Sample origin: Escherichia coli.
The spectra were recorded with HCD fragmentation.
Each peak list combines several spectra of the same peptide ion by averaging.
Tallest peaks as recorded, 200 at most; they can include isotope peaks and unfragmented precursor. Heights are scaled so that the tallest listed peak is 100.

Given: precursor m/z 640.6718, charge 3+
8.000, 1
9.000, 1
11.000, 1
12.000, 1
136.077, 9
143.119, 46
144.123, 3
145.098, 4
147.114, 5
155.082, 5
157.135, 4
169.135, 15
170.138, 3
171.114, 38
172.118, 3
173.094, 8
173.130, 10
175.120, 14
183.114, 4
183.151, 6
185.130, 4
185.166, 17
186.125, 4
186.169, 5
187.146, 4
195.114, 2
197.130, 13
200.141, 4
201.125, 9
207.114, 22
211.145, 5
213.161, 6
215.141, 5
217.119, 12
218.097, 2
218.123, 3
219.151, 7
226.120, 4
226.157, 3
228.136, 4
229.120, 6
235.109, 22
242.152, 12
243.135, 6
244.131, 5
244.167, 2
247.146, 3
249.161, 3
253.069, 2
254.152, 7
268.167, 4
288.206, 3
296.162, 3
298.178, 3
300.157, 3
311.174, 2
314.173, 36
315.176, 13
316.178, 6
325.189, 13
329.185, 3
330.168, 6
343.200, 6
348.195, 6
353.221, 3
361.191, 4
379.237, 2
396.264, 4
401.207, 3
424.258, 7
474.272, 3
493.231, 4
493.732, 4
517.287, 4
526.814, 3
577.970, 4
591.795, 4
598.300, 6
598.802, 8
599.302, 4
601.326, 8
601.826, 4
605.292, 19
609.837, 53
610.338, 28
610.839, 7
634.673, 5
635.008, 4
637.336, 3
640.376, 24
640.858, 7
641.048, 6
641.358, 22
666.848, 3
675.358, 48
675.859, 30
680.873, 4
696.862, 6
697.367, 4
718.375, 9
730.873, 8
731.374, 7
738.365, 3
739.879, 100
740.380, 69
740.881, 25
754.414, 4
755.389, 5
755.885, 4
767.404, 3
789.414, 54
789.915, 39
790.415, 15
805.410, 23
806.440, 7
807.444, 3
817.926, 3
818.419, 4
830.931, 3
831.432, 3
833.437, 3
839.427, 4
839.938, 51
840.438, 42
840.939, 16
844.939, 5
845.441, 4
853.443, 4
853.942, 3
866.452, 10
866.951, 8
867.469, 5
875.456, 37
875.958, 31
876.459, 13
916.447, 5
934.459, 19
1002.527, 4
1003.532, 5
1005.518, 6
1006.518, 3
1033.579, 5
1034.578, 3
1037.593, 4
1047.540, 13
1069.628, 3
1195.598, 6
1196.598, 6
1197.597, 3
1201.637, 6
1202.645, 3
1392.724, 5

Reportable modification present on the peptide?
No, there is none to report.

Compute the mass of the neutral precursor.
The m/z less the proton mass (1.00728), all multiplied by 3, is 1918.994 Da.

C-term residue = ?
Arginine (R).

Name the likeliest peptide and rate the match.
GLATVEMPVATGRYPTTR, probability 0.99

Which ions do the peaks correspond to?
136.077 imm(Y), 143.119 a2, 144.123 a2 iso1, 145.098 internal-AT-28, 155.082 internal-AT-18, 157.135 internal-LA-28, 169.135 internal-PV-28, 170.138 internal-PV-28 iso1, 171.114 b2, 172.118 b2 iso1, 173.094 internal-AT, 173.130 internal-TV-28, 175.120 y1, 183.114 internal-TV-18, 185.130 internal-LA, 197.130 internal-PV, 201.125 internal-TV, 229.120 internal-VE, 242.152 b3, 268.167 internal-PVA, 300.157 internal-PTT, 315.176 internal-TGR, 316.178 internal-TGR iso1, 325.189 b4-18, 329.185 internal-VATG, 330.168 internal-TVE, 343.200 b4, 401.207 internal-ATVE, 424.258 b5-18, 474.272 y4, 601.326 y11-17^2, 601.826 y11-17^2 iso1, 609.837 y11^2, 610.338 y11^2 iso1, 610.839 y11^2 iso2, 634.673 prec-18^3, 635.008 prec-18^3 iso1, 637.336 y5, 666.848 y12-17^2, 675.358 y12^2, 675.859 y12^2 iso1, 730.873 y13-18^2, 731.374 y13-18^2 iso1, 739.879 y13^2, 740.380 y13^2 iso1, 740.881 y13^2 iso2, 789.414 y14^2, 789.915 y14^2 iso1, 790.415 y14^2 iso2, 830.931 y15-18^2, 831.432 y15-18^2 iso1, 833.437 y7-17, 839.938 y15^2, 840.438 y15^2 iso1, 840.939 y15^2 iso2, 866.452 y16-18^2, 866.951 y16-18^2 iso1, 875.456 y16^2, 875.958 y16^2 iso1, 876.459 y16^2 iso2, 1005.518 y9-17, 1006.518 y9-17 iso1, 1201.637 y11-17, 1202.645 y11-17 iso1